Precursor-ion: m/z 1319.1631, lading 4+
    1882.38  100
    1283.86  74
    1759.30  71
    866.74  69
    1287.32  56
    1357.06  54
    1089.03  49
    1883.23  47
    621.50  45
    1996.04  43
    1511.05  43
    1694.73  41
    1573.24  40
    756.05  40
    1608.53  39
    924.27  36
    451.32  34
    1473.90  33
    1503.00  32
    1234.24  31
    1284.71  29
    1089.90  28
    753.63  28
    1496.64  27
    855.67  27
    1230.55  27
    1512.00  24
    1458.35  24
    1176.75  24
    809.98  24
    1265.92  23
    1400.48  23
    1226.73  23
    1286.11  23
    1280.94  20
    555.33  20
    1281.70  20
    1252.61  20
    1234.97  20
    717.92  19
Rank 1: (tmtpro)-TASIK(tmtpro)PEVALLDTQDM(ox)EN(deam)MSDDDGWEFVNLGDQQSFGIK(tmtpro), probability 0.55; (tmtpro)-TASIK(tmtpro)PEVALLDTQ(deam)DM(ox)ENMSDDDGWEFVNLGDQQSFGIK(tmtpro), probability 0.20; (tmtpro)-TASIK(tmtpro)PEVALLDTQDMEN(deam)M(ox)SDDDGWEFVNLGDQQSFGIK(tmtpro), probability 0.15
These differ only in where the modification sits.
Source protein: Importin-5 (IPO5, O00410)
Protein's organism: Homo sapiens
Marked peaks (top candidate):
- y1, 451.32
- b5++, 555.33
- y3, 621.50
- b8++, 717.92
- b9++, 753.63
- y11++, 756.05
- b10++, 809.98
- y5, 855.67
- b11++, 866.74
- b12++, 924.27
- y8, 1226.73
- b17++, 1234.24
- y9-H2O, 1265.92
- y9, 1283.86
- y9 iso1, 1284.71
- b19++, 1357.06
- b21++, 1458.35
- y11, 1511.05
- y11 iso1, 1512.00
- b23++, 1573.24
- b25++, 1694.73
- b26++, 1759.30
- b28++, 1882.38
- b30++, 1996.04

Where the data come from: The material is from Homo sapiens. Human cancer cells treated with alkynylated stereoprobes; labelled proteins enriched and analysed by multiplexed chemoproteomic LC-MS/MS on Orbitrap Fusion/Eclipse. Sample details: strain: Ramos; material: cells. Digest: trypsin. MS2 fragmentation method: CID. Low-resolution MS/MS; allow 0.5 m/z on fragment masses.